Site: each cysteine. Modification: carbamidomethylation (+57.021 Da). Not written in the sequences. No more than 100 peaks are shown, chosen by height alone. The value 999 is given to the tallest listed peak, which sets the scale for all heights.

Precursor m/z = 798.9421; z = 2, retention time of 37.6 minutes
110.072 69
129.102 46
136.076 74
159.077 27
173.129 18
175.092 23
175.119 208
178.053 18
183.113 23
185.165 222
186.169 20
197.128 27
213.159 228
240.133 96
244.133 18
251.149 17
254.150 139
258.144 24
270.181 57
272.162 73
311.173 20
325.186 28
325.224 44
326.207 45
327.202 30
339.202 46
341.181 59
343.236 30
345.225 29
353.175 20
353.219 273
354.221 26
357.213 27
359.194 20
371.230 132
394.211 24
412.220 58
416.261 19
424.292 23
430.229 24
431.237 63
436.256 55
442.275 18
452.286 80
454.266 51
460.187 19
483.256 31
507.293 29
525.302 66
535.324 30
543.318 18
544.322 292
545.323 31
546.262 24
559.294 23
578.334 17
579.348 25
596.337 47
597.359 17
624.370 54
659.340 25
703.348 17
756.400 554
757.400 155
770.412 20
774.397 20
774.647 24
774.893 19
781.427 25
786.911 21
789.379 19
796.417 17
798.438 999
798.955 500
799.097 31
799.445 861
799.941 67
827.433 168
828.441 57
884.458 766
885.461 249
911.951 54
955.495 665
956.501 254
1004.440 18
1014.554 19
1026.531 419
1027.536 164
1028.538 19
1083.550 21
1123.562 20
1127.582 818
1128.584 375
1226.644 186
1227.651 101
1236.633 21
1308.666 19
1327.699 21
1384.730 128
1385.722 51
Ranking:
  VLGTVTAAGAPDQAGLR - 99%
Mods: none; Formula: C68H117N21O23; Theoretical neutral mass: 1595.8631 Da; Bonds covered: 14 of 16; Neutral mass: 1595.870 Da; Order not fixed by the main ion series: V1-L2, G15-L16
Peak labels: internal-GT 159.077, y1+ 175.119, a2+ 185.165, a2+ iso1 186.169, b2+ 213.159, internal-GTV-H2O 240.133, internal-LGT-H2O 254.150, internal-GTV 258.144, b3+ 270.181, internal-LGT 272.162, a4+ 343.236, y3+ 345.225, b4-H2O+ 353.219, b4-H2O+ iso1 354.221, internal-GTVT 359.194, b4+ 371.230, y4+ 416.261, b5-H2O+ 452.286, y5+ 544.322, y5+ iso1 545.323, b7-H2O+ 624.370, y6+ 659.340, y7+ 756.400, y7+ iso1 757.400, y8+ 827.433, y8+ iso1 828.441, y9+ 884.458, y9+ iso1 885.461, y10+ 955.495, y10+ iso1 956.501, y11+ 1026.531, y11+ iso1 1027.536, y11+ iso2 1028.538, y12+ 1127.582, y12+ iso1 1128.584, y13+ 1226.644, y13+ iso1 1227.651, y14+ 1327.699, y15+ 1384.730, y15+ iso1 1385.722
Further peaks fit a co-eluting peptide: MAEQIYSGAHALAQQHLDAGQR (3+), giving y4+ 431.237, b4+ 460.187, y5+ 546.262, y10+ 1123.562

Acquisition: The material is from Frankia alni ACN14a. Conditions of this sample: strain: ACN14a. Protease for the digest: trypsin. MS instrument: Q Exactive.